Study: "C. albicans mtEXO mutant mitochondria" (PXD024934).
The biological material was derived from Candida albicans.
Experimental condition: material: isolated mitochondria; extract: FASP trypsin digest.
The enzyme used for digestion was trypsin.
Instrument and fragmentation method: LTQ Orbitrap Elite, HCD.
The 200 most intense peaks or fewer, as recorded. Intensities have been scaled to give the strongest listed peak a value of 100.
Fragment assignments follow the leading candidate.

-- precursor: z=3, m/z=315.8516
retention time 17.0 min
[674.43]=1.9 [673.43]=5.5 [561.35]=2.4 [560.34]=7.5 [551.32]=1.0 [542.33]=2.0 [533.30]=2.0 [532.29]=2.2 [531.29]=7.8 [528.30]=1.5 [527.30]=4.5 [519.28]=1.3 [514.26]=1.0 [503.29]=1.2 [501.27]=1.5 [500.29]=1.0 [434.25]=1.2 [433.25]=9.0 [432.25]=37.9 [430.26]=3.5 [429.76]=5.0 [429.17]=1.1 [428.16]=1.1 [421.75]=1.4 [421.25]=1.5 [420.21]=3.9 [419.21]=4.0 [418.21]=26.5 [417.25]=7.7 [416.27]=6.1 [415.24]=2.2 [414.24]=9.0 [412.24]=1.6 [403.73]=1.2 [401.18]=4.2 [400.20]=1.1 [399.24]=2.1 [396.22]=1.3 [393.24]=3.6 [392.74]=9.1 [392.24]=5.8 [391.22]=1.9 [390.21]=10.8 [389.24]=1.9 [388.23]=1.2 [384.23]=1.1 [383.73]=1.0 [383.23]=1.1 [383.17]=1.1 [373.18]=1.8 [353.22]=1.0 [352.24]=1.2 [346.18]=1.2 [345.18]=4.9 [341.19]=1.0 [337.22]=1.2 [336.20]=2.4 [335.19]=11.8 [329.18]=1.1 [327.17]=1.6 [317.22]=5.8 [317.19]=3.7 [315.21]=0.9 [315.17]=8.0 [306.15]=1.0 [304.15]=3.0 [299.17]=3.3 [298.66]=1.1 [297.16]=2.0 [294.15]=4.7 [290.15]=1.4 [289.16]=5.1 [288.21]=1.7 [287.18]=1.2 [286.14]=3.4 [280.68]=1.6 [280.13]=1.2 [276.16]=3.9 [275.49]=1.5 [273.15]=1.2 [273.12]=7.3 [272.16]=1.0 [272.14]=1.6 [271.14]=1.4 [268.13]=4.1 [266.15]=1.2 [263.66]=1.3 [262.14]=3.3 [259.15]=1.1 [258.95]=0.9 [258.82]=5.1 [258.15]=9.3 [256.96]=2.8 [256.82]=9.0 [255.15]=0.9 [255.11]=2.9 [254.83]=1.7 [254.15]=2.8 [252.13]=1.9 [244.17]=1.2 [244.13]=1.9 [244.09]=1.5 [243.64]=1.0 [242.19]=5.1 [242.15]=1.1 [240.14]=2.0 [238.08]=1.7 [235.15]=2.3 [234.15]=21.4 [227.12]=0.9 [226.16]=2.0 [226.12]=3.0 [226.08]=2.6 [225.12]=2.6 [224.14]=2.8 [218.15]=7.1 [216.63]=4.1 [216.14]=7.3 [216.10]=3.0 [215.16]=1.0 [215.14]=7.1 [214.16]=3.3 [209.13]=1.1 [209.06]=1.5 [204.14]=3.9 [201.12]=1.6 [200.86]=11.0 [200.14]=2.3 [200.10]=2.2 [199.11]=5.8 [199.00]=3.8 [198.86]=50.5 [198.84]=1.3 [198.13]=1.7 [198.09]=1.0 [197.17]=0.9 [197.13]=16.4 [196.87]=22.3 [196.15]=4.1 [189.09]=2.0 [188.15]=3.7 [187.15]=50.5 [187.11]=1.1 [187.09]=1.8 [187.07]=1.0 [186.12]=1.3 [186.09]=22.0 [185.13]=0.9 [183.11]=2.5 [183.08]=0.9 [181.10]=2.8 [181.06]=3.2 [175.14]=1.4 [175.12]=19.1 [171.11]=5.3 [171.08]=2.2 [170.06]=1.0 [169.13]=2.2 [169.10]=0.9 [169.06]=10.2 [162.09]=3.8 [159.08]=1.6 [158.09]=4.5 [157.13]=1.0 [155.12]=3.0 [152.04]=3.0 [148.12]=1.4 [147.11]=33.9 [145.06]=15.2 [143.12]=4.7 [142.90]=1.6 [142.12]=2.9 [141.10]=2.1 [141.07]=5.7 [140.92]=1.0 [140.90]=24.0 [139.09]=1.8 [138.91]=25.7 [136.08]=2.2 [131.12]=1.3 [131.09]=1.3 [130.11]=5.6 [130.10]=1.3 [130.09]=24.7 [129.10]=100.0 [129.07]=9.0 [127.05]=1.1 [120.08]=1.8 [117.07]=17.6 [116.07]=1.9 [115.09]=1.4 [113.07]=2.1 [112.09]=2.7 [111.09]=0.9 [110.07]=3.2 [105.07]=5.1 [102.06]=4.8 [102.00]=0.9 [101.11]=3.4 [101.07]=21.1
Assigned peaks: 147.11 [y1 +K], 234.15 [y2 +S], 335.19 [y3 +T], 432.25 [y4 +P], 216.63 [y4^2], 560.34 [y5 +K], 280.68 [y5^2], 673.43 [y6 +L], 337.22 [y6^2], 429.76 [y8^2 +GQ], 145.06 [b2 +SG], 273.12 [b3 +Q], 129.10 [y1-18], 130.09 [y1-17], 216.14 [y2-18], 317.19 [y3-18], 414.24 [y4-18], 542.33 [y5-18], 272.16 [y5-17^2], 392.24 [y7-18^2], 392.74 [y7-17^2], 421.25 [y8-17^2], 127.05 [b2-18], 255.11 [b3-18], 391.22 [b8-18^2], 117.07 [a2], 268.13 [internal PTS-18], 286.14 [internal PTS], 299.17 [internal GQL], 101.07 [imm(Q)], 101.11 [imm(K)], 130.11 [y1-18 M+1], 131.09 [y1-17 M+1], 148.12 [y1 M+1], 235.15 [y2 M+1], 336.20 [y3 M+1], 393.24 [y7-17^2 M+1], 415.24 [y4-18 M+1], 421.75 [y8-17^2 M+1], 430.26 [y8^2 M+1], 433.25 [y4 M+1], 434.25 [y4 M+2], 561.35 [y5 M+1], 674.43 [y6 M+1]
Candidate: SGQLKPTSK (prob. 0.99)
Mods: none
Chemical formula: C40H72N12O14
Explained intensity: 39%
Cleavages seen: 8 of 8
Protein: acetyl-CoA C-acyltransferase (POT1, A0A1D8PRL6)
Organism: Candida albicans
Precursor neutral mass: 944.533 Da
Residues whose order the peaks leave open: none